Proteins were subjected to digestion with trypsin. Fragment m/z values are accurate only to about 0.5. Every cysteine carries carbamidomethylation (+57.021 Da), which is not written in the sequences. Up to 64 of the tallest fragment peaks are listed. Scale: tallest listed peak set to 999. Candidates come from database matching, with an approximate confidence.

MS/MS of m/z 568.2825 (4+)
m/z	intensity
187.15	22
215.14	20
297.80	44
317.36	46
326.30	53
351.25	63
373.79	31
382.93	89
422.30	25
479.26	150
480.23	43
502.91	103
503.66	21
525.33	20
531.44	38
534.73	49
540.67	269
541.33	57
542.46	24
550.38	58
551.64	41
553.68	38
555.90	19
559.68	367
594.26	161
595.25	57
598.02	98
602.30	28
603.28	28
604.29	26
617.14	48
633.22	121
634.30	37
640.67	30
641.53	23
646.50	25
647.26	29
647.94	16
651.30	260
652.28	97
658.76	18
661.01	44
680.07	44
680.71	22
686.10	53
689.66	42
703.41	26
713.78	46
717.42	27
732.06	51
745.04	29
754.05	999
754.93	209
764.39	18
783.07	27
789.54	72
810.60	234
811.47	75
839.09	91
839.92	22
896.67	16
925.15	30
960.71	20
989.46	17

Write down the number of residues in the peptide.
Residues: 21.

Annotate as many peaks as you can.
mz,ion
215.14,b2
351.25,y3
382.93,y8^2+
422.30,y4
479.26,y5
480.23,y5 isotope
502.91,b13^3+
540.67,y15^3+ or b14^3+
559.68,b15^3+
594.26,y6
598.02,b16^3+
633.22,b6-H2O or y7-H2O
651.30,y7 or b6
661.01,b11^2+
754.05,b13^2+
764.39,y8
810.60,y15^2+ or b14^2+
839.09,b15^2+

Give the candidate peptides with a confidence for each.
DVDPSHKWEIIGELGDGAFGK
Certainty: firm, 99%
Other possibilities: none close